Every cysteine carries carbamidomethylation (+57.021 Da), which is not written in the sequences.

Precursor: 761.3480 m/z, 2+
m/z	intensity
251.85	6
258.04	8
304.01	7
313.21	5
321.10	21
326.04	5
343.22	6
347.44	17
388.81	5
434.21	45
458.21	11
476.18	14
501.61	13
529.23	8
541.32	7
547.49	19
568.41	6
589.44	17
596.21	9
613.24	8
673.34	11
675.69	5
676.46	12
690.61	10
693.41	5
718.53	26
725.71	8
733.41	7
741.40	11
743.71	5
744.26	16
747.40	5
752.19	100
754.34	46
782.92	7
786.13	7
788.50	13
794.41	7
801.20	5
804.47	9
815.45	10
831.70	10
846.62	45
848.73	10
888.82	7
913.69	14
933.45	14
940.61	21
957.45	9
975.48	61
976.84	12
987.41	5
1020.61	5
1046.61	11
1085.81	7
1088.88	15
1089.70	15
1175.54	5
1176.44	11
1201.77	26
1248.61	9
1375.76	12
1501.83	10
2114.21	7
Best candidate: CCLLEGAELEAEK
Match confidence: 99%
Modified residues: only the fixed ones; Calculated monoisotopic mass: 1520.6851 Da; Precursor error: -2.4 ppm; Explained intensity: 54%; Cleavages seen: 10 of 12; Protein match: sulfate adenylyltransferase (sat, A0A975BU56); Cleavage: one end was not made by the enzyme
Peak assignments:
321.10: b2
347.44: y3
434.21: b3
476.18: y4
529.23: b4-H2O
547.49: b4
589.44: y5
676.46: b5
718.53: y6
733.41: b6
752.19: prec-H2O++
804.47: b7
846.62: y8
933.45: b8
975.48: y9
1046.61: b9
1088.88: y10
1175.54: b10
1201.77: y11
1375.76: b12

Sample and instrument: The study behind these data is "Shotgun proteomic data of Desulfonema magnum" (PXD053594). Sample: Desulfonema magnum str. Montpellier. Sample conditions: material: cells; medium: fumarate; extract: whole-cell lysate, in-solution tryptic digest (shotgun). The proteins were cleaved with trypsin. Instrument used: Bruker Daltonics amaZon series. Low-resolution MS/MS; allow 0.5 m/z on fragment masses.